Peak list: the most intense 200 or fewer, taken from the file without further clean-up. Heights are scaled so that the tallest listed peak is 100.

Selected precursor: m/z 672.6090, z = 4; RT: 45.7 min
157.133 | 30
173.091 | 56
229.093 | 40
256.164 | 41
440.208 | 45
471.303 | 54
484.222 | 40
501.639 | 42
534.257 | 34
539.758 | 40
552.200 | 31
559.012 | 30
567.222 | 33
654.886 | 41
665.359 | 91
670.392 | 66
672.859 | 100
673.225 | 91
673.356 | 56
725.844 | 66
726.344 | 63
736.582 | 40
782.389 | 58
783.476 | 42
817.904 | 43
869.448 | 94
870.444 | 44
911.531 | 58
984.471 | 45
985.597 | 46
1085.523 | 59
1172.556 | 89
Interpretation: ALSHFGEHSAGWVALAAAGALAQPAKR
Match confidence: fairly high, 90%
Mods: none
Chemical formula: C121H187N37O33
Error: -0.9 ppm
Matched intensity: 38%
Backbone bonds with an ion: 9 of 26
Source protein: Decaprenylphosphoryl-5-phosphoribose phosphatase (MSMEG_6402, A0R627)
Protein's organism: Mycolicibacterium smegmatis
Residues the ladder does not order: A1-H8, S9-V13, G19-A20, A22-Q23, P24-R27
Peak annotations:
mz,ion
471.30,y4
670.39,y6 +AQ
783.48,y7 +L
911.53,y9 +GA
654.89,y14++
440.21,b8++
725.84,b14++
484.22,b14+++
782.39,b15++ +L
817.90,b16++ +A
157.13,a2
256.16,int. ALA
726.34,b14++ isotope

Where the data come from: The sample was obtained from Mycolicibacterium smegmatis. Sample conditions: material: cells; genotype: CarD-FLAG; treatment: anhydrotetracycline induction; dose: 1 ng/mL anhydrotetracycline; time: stationary phase (24 h); medium: Middlebrook 7H9 with 0.2% glycerol and 0.05% Tween 80; extract: anti-FLAG immunoprecipitation eluate. Proteins were digested with trypsin. Fragment spectra were generated by HCD and measured on Orbitrap Fusion Lumos.